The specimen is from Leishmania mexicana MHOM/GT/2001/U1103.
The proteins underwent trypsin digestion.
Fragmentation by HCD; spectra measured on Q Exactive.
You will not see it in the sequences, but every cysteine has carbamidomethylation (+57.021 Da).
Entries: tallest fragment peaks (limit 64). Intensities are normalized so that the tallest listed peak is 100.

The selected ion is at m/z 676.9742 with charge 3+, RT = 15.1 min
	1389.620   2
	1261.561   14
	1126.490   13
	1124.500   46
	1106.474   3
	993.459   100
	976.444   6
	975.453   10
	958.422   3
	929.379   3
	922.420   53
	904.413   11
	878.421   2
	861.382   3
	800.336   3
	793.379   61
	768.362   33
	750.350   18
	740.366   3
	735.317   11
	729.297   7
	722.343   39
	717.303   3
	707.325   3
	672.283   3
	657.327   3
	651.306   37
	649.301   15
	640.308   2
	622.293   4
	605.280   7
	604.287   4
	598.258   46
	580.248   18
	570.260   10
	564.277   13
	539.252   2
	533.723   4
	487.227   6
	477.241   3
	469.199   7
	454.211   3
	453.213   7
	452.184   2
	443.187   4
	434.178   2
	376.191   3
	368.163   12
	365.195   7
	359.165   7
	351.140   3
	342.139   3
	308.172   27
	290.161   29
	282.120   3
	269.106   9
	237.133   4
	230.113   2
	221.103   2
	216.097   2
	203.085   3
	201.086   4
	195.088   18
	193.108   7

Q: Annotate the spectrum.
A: 376.191 -> y3+ +NSR; 477.241 -> y4+ +T; 564.277 -> y5+ +S; 651.306 -> y6+ +S; 722.343 -> y7+ +A; 793.379 -> y8+ +A; 922.420 -> y9+ +E; 993.459 -> y10+ +A; 1124.500 -> y11+ +M; 1261.561 -> y12+ +H; 1389.620 -> y13+ +Q; 861.382 -> y17++; 308.172 -> b3+ +AVH; 365.195 -> b4+ +G; 539.252 -> b6+ +SS; 640.308 -> b7+ +T; 768.362 -> b8+ +Q; 453.213 -> b9++ +H; 359.165 -> y3-NH3+; 904.413 -> y9-H2O+; 975.453 -> y10-H2O+; 976.444 -> y10-NH3+; 290.161 -> b3-H2O+; 622.293 -> b7-H2O+; 750.350 -> b8-H2O+; 740.366 -> a8+; 195.088 -> HG internal; 201.086 -> AE internal; 203.085 -> MA internal; 216.097 -> TN internal; 230.113 -> TQ internal; 237.133 -> VH internal; 269.106 -> HM internal; 282.120 -> HGS internal

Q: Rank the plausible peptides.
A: AVHGSSTQHMAEAASSTNSR
Estimated probability: 0.99
Close rivals: nothing close

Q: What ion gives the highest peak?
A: m/z 993.459: y10+, the last 10 residues (AEAASSTNSR), charge 1+.

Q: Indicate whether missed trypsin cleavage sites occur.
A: None were missed.

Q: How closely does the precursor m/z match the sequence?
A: The calculated value is m/z 676.9766, and the resulting error is -3.5 ppm.